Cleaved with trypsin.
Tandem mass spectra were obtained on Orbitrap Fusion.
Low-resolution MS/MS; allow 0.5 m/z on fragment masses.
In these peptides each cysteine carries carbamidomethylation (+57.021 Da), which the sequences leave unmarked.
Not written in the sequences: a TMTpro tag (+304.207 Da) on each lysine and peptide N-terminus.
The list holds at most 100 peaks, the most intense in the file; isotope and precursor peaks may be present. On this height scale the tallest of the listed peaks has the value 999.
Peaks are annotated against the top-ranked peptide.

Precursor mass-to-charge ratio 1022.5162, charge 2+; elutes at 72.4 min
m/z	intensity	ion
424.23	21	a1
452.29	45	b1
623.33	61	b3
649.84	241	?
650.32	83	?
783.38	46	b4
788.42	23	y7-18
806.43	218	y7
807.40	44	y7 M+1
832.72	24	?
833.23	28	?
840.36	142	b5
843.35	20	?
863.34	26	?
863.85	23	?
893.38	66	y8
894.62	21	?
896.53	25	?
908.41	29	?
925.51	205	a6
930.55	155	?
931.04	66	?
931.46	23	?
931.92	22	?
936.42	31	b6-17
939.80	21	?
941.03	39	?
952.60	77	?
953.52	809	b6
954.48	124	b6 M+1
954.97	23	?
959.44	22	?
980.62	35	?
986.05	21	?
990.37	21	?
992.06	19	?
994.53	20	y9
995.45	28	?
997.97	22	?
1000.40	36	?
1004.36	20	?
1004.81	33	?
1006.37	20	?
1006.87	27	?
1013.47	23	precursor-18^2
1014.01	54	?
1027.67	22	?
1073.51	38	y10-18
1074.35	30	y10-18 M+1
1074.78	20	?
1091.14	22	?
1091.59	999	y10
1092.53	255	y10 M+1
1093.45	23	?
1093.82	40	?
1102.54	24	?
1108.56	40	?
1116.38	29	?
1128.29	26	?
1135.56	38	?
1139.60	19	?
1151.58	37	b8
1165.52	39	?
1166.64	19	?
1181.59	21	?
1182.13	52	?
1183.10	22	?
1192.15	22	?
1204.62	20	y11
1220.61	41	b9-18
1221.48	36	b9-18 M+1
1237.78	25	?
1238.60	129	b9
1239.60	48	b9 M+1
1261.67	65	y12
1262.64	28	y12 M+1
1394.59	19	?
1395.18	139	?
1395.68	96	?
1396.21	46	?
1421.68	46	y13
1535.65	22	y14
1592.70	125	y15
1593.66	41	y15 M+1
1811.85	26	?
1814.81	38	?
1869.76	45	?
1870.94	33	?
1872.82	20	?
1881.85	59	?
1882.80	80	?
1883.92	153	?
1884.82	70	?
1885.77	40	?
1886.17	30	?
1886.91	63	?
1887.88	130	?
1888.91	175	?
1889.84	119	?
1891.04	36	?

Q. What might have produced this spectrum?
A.
1) FGNCGIPTSPGSQYVR (secure)

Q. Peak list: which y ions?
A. y7, y8, y9, y10, y11, y12, y13, y14 and y15.

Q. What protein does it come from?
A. Uncharacterized protein (LOC709999, A0A1D5R6E7), residues 576 to 591.

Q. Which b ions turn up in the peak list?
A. b1, b3, b4, b5, b6, b8 and b9.